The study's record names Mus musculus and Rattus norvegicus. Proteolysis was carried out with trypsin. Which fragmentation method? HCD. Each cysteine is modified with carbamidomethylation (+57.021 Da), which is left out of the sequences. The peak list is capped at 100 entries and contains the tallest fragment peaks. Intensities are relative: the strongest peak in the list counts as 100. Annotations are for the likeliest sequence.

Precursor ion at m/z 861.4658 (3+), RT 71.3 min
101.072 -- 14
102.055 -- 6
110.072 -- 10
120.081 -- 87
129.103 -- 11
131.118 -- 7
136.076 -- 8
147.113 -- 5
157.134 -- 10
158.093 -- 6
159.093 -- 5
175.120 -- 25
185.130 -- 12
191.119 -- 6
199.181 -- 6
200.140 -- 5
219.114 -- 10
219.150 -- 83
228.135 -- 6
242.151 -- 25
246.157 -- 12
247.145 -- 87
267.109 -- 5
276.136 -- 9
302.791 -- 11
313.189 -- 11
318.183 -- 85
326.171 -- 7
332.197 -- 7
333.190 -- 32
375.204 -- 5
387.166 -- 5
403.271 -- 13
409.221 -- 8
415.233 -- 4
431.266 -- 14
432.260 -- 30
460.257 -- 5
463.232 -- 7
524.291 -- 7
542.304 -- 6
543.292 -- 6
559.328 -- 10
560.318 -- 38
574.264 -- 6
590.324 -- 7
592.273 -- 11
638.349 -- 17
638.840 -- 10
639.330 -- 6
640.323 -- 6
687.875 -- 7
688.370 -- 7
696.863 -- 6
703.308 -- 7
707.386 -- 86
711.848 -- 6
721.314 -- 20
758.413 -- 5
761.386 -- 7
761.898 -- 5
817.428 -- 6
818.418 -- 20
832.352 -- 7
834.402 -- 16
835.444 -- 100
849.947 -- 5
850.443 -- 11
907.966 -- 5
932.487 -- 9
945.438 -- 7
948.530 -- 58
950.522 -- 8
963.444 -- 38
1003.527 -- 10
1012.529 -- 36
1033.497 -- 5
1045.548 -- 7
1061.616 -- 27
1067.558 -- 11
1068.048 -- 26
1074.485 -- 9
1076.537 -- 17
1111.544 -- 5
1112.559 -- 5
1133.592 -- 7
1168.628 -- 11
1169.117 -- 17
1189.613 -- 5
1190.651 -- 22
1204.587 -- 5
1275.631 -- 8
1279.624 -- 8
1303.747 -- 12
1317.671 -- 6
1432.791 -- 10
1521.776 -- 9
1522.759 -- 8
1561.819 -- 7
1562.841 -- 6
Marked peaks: [(175.120, "y1 +R"), (246.157, "y2 +A"), (333.190, "y3 +S"), (432.260, "y4 +V"), (560.318, "y5 +Q"), (707.386, "y6 +F"), (835.444, "y7 +Q"), (948.530, "y8 +L"), (1061.616, "y9 +L"), (1190.651, "y10 +E"), (1303.747, "y11 +L"), (1432.791, "y12 +E"), (1561.819, "y13 +E"), (849.947, "y14++ +H"), (1012.529, "y17++ +PLD"), (1168.628, "y20++ +ALQ"), (247.145, "b2 +VF"), (318.183, "b3 +A"), (431.266, "b4 +L"), (559.328, "b5 +Q"), (640.323, "b11++"), (696.863, "b12++ +L"), (1521.776, "b13 +E"), (761.386, "b13++"), (1169.117, "b20++"), (158.093, "y1-NH3"), (415.233, "y4-NH3"), (543.292, "y5-NH3"), (817.428, "y7-H2O"), (818.418, "y7-NH3"), (409.221, "y7-H2O++"), (1068.048, "y18-NH3++"), (542.304, "b5-NH3"), (1067.558, "b18-NH3++"), (219.150, "a2"), (403.271, "a4"), (157.134, "int(AL-CO)"), (185.130, "int(AL)"), (191.119, "int(FA-CO)"), (200.140, "int(QV-CO)"), (219.114, "int(FA)"), (228.135, "int(QV)"), (242.151, "int(LQ)"), (267.109, "int(HE)"), (276.136, "int(QF)"), (313.189, "int(ALQ)"), (326.171, "int(PLD)"), (332.197, "int(FAL)"), (375.204, "int(FQV)"), (460.257, "int(FALQ)"), (463.232, "int(PLDH)"), (592.273, "int(PLDHE)"), (721.314, "int(PLDHEE)"), (101.072, "Q immonium"), (102.055, "E immonium"), (110.072, "H immonium"), (120.081, "F immonium")]
Best candidate: VFALQPLDHEELELLQFQVSAR (confidence 0.99)
Chemical formula: C118H184N30O35; Calculated monoisotopic mass: 2581.3540 Da; Explained intensity: 77%; Bond coverage: 18 of 21; Precursor neutral mass: 2581.376 Da; Residues the ladder does not order: V1-F2, P6-D8